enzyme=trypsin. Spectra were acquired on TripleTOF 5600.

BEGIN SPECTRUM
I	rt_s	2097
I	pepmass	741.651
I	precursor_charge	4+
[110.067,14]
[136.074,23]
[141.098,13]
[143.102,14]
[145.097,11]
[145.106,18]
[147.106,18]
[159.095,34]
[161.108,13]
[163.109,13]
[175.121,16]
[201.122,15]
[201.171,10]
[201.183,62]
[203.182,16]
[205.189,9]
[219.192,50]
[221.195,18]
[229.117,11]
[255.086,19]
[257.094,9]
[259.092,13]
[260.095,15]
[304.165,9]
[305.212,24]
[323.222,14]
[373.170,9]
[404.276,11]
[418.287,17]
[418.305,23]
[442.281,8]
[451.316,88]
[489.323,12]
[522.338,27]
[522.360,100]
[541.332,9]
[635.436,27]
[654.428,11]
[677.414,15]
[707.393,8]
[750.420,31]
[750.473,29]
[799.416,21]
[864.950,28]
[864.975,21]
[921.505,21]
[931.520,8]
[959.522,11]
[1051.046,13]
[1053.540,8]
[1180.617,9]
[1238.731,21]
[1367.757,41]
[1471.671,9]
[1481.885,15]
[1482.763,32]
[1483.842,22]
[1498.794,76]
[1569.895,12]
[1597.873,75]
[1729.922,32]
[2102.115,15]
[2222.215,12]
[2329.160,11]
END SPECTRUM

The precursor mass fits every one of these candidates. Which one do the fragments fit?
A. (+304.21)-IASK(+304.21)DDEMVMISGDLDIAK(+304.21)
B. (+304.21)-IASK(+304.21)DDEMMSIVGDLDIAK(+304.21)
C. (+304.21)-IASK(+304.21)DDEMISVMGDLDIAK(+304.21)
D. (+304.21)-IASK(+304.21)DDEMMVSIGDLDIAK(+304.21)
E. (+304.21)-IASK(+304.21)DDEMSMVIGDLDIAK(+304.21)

Option A. The b and y ions that match come to 12 for A, 9 for B, 9 for C, 10 for D and 9 for E.

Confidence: 99%
Fragment assignments: tag ion (305.212) | internal ISGD (373.170) | y1 (451.316) | y2 (522.360) | y3 (635.436) | y4 (750.473) | b10^2 (864.950) | b11^2 (921.505) | b14^2 (1051.046) | b6 (1238.731) | b7 (1367.757) | b8 (1498.794) | b9 (1597.873) | b16 (2329.160)